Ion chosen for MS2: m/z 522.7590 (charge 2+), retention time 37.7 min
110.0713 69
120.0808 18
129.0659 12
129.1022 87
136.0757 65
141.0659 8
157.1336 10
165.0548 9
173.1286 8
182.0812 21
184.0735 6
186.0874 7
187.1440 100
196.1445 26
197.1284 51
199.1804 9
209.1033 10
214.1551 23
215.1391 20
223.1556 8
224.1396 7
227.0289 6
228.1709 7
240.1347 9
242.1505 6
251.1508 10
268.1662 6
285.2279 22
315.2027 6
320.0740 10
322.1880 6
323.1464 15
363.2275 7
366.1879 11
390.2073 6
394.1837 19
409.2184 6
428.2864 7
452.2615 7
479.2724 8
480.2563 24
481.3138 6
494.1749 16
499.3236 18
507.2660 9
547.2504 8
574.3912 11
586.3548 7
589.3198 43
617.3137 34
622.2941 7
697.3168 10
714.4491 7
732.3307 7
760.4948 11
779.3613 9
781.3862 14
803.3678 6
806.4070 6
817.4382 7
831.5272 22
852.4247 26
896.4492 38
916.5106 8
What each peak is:
* 182.08 = y1 +Y
* 547.25 = y4 +HID
* 732.33 = y6 +NA
* 803.37 = y7 +A
* 242.15 = b2 +QL
* 224.14 = b2-H2O
* 409.22 = b4-H2O
* 480.26 = b5-H2O
* 617.31 = b6-H2O
* 214.16 = a2
* 322.19 = int. AHI
* 323.15 = int. NAH
* 394.18 = int. ANAH
* 110.07 = H immonium
* 136.08 = Y immonium
Leading candidate: QLANAHIDY
Chance of being right: 0.98
Mods: none | Elemental formula: C46H69N13O15 | Calculated mass: 1043.5036 Da | Intensity explained: 29% | Protein's organism: Homo sapiens | Observed mass: 1043.503 Da

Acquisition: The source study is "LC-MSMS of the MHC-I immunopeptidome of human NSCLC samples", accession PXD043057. Sample from Homo sapiens. Sample details: material: lung tumor tissue; clinical group: non-small cell lung carcinoma; extract: MHC class I immunoprecipitation (W6/32), eluted peptides. Prep note: protease digestion skipped. The spectra were recorded on orbitrap.